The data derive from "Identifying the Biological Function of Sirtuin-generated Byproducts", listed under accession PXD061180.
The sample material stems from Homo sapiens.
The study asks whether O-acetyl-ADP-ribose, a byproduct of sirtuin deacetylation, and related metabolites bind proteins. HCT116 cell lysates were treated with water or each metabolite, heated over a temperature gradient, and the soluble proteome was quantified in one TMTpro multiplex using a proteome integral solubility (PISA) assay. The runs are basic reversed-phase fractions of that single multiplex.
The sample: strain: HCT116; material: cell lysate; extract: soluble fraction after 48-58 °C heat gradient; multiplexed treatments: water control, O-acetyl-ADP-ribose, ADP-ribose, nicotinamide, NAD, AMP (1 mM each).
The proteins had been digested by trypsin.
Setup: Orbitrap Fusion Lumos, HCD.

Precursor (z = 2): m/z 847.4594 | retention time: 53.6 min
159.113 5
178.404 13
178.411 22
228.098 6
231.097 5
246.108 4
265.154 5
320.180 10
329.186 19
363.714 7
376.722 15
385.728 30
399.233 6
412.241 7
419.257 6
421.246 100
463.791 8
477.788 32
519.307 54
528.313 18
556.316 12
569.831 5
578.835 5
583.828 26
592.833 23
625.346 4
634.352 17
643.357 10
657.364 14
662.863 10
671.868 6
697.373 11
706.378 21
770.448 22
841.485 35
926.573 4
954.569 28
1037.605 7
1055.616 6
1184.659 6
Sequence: [+304.2071]-NHTLALTETGSVF (99%)
PTMs: a TMTpro tag on the N-terminus
Molecular formula: C69[13C]7H121N17[15N]2O24
Calculated mass: 1692.9007 Da
Precursor error: +2.1 ppm
Explained intensity: 59%
Backbone bonds with an ion: 11 of 12
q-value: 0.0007
Source protein: Protein RCC2 (RCC2, Q9P258)
Peptide ends: one end was not made by the enzyme
Order taken from the database: V12-F13
Labelled peaks: 519.307 b(7)-18^2, 841.485 b(5), 477.788 b(6)^2, 954.569 b(6), 583.828 b(8)-18^2, 592.833 b(8)^2, 770.448 b(4), 706.378 b(11)-18^2, 528.313 b(7)^2, 634.352 b(9)-18^2, 657.364 b(3), 556.316 b(2), 643.357 b(9)^2, 662.863 b(10)-18^2, 1037.605 b(7)-18, 1184.659 b(8), 671.868 b(10)^2, 419.257 b(1), 228.098 int TGS-18, 1055.616 b(7), 265.154 y(2), 231.097 int TE, 926.573 a(6), 246.108 int TGS